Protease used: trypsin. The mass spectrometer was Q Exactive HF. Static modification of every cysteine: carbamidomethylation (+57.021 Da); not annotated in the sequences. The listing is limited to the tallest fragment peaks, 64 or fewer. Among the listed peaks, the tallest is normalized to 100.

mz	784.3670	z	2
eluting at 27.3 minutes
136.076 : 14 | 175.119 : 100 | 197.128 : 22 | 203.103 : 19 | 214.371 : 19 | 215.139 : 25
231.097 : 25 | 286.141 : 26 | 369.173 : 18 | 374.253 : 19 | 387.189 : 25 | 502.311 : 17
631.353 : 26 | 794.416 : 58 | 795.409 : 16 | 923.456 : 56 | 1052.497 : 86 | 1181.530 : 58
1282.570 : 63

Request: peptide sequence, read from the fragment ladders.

The precursor sits at m/z 784.3670 with charge 2+, so the neutral mass is 1566.719 Da.

The y ladder begins at 19.018 (water plus a proton) and is read from the C-terminus:
y1 175.119: +156.101 = R
y3 374.253: +199.134 = possibly A + K (order not shown)
y4 502.311: +128.058 = Q
y5 631.353: +129.042 = E
y6 794.416: +163.063 = Y
y7 923.456: +129.040 = E
y8 1052.497: +129.041 = E
y9 1181.530: +129.033 = E
y10 1282.570: +101.040 = T
Interval from the last y ion to the full peptide (MH+): 285.16 = possibly E + R, or V + W (order not shown)

b ladder, starting at 1.007 for a proton, read from the N-terminus:
b(n) 286.141: +285.134 = possibly E + R, or V + W (order not shown)
b(n) 387.189: +101.048 = T

That gives {285.134}TEEEYEQ{199.134}R; these steps do not settle the rest.

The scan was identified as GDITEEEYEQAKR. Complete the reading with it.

Gap 285.134 -> GDI (285.132)
Gap 199.134 -> AK (199.132)
Its calculated mass is 1566.716 Da, and the precursor gives 1566.719.

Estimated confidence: confident
Peak identities: immonium Y = 136.076, y1 = 175.119, internal IT-H2O = 197.128, internal TE-CO = 203.103, internal IT = 215.139, internal TE = 231.097, b3 = 286.141, b4-H2O = 369.173, y3 = 374.253, b4 = 387.189, y4 = 502.311, y5 = 631.353, y6 = 794.416, y7 = 923.456, y8 = 1052.497, y9 = 1181.530, y10 = 1282.570